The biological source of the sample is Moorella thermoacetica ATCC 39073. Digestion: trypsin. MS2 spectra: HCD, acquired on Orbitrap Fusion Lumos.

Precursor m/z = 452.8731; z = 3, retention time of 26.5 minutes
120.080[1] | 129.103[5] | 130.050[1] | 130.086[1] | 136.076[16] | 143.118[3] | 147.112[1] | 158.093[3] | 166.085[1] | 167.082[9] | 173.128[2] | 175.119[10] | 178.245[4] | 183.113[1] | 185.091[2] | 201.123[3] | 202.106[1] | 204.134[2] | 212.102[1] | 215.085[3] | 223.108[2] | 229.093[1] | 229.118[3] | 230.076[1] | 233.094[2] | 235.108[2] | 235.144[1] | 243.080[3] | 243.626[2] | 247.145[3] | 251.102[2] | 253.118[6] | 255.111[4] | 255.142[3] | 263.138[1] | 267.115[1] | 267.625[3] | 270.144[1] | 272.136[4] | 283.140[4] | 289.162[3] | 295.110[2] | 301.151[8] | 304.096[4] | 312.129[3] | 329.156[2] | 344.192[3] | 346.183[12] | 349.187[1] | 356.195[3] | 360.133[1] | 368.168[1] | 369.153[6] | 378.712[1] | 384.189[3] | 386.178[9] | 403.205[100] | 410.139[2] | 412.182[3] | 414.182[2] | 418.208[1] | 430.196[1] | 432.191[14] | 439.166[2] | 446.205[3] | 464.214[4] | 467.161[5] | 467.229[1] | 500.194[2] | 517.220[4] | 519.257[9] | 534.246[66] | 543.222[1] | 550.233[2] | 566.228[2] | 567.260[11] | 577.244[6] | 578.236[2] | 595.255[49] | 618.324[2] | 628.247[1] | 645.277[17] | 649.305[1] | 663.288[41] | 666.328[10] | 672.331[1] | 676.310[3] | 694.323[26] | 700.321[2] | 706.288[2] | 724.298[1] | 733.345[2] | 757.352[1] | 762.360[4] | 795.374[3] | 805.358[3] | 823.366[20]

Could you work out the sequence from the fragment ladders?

The precursor ion at m/z 452.8731 carries charge 3+, so its neutral mass is 1355.597 Da.

With water plus a proton (19.018) as the starting point, the y ladder from the C-terminus reads:
y1 175.119: +156.101 = R
y2 289.162: +114.043 = N
y3 346.183: +57.021 = G
y4 403.205: +57.022 = G
y5 534.246: +131.041 = M
y6 663.288: +129.042 = E
y7 762.360: +99.072 = V
From the final y ion to the whole peptide (MH+): 594.24 = an unread stretch

b series (read from the N-terminus; start 1.007, a proton):
b ion 301.151: +300.144 = an unread stretch
b ion 432.191: +131.040 = M
b ion 595.255: +163.064 = Y
b ion 694.323: +99.068 = V
b ion 823.366: +129.043 = E

Sequence with mass gaps: [300.144 Da]MYVEMGGNR.

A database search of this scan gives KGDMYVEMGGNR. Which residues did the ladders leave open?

300.144 Da is KGD, whose residues add up to 300.143.
Calculated mass 1355.596 Da; observed 1355.597 Da.

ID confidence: confident
Matched peaks:
immonium Y 136.076
y1-NH3 158.093
y1 175.119
int(VE-CO) 201.123
y4++ 202.106
int(GGN) 229.093
int(VE) 229.118
int(YV-CO) 235.144
int(YV) 263.138
int(MY-CO) 267.115
y5++ 267.625
y2-NH3 272.136
b3-H2O 283.140
y2 289.162
int(MY) 295.110
b3 301.151
int(GDM) 304.096
y3-NH3 329.156
y3 346.183
int(MGGN) 360.133
y4-NH3 386.178
y4 403.205
int(DMY) 410.139
b4-H2O 414.182
b4 432.191
int(GDMY) 467.161
y5-NH3 517.220
y5 534.246
a5 567.260
b5-H2O 577.244
b5 595.255
y6-H2O 645.277
y6 663.288
a6 666.328
b6-H2O 676.310
b6 694.323
y7 762.360
a7 795.374
b7-H2O 805.358
b7 823.366